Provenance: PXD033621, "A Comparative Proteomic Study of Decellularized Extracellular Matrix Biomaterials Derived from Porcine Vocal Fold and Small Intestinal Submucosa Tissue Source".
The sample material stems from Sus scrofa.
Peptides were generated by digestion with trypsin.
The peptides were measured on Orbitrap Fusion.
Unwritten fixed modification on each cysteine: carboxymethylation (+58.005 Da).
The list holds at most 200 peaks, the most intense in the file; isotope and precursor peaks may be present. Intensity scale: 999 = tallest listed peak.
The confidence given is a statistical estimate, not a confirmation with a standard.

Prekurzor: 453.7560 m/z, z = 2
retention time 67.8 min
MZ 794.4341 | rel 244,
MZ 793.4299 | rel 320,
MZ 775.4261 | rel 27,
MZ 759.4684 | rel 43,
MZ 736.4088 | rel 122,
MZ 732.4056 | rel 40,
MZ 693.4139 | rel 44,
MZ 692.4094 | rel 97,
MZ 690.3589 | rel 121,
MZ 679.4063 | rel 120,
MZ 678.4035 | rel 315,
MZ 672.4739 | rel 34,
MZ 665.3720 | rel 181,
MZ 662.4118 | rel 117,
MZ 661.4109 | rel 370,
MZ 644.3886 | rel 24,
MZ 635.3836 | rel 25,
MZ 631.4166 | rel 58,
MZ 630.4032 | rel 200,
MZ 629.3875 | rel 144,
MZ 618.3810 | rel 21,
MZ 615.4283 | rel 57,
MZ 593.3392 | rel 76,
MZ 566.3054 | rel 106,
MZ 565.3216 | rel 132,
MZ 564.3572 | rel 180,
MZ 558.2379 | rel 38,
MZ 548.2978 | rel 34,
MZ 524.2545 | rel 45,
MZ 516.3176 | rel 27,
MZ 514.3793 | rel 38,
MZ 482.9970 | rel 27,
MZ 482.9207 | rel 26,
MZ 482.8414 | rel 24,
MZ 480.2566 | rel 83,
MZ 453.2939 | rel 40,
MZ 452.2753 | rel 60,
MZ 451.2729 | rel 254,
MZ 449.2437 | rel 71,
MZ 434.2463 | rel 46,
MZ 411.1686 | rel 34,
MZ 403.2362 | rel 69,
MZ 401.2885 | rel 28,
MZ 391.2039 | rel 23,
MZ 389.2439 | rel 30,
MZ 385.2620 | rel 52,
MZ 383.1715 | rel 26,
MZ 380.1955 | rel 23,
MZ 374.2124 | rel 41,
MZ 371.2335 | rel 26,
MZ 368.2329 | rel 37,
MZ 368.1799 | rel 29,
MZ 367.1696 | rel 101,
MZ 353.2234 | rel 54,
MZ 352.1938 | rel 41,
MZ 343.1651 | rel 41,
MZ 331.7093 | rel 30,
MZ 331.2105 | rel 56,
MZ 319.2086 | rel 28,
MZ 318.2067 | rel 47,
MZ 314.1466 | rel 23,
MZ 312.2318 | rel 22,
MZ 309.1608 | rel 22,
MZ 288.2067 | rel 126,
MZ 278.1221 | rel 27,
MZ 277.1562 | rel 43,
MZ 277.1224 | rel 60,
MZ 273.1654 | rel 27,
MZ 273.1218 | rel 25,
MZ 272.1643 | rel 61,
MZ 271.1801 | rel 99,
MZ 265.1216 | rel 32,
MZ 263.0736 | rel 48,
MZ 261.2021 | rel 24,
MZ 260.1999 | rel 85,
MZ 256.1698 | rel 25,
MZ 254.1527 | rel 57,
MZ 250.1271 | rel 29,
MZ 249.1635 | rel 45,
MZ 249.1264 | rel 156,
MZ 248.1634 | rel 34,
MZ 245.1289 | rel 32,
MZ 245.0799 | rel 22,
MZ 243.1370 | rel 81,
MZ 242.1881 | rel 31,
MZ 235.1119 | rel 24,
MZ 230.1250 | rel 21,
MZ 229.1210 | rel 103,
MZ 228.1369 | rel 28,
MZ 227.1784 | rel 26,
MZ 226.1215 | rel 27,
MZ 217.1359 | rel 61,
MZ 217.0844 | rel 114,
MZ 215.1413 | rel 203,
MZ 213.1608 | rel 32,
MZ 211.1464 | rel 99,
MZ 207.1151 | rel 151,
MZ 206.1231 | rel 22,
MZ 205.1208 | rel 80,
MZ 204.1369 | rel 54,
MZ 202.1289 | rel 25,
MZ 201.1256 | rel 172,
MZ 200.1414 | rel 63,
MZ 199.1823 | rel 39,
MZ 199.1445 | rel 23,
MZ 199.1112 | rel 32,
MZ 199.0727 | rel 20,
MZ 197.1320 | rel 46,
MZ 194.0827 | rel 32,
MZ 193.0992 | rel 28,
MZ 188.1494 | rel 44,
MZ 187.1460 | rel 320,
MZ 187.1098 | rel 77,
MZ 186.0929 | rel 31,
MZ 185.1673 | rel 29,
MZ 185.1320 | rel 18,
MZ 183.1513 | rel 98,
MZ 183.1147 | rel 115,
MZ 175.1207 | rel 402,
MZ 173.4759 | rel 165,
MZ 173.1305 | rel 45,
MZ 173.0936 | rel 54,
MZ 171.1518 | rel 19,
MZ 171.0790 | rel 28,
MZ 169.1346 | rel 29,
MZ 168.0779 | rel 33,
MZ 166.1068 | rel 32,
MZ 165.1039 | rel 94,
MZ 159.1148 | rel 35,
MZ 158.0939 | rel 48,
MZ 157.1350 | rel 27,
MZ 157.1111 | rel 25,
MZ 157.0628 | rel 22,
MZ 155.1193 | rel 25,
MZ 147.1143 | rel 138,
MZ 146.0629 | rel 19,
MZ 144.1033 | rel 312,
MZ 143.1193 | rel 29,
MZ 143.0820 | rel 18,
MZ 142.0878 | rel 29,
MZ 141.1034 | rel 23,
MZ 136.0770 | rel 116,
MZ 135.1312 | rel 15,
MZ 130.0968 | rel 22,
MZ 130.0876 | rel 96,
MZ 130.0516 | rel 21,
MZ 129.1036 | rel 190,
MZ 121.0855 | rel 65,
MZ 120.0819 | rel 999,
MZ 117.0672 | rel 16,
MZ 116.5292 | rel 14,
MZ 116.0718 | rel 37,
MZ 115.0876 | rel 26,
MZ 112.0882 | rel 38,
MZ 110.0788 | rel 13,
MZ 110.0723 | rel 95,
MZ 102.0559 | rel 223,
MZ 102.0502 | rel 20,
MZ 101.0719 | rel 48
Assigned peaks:
112.0882,R-17 immonium
136.0770,Y immonium
157.1111,y1-18
158.0939,y1-17
175.1207,y1
201.1256,a2
202.1289,a2 iso1
229.1210,b2
230.1250,b2 iso1
271.1801,y2-17
288.2067,y2
343.1651,DLN internal
391.2039,LNY internal
434.2463,y3-17
451.2729,y3
452.2753,y3 iso1
565.3216,y4
678.4035,y5
679.4063,y5 iso1
732.4056,b6
775.4261,y6-18
793.4299,y6
794.4341,y6 iso1
Candidate: IDLNYLR (prob. 60%)
Observed mass: 905.497 Da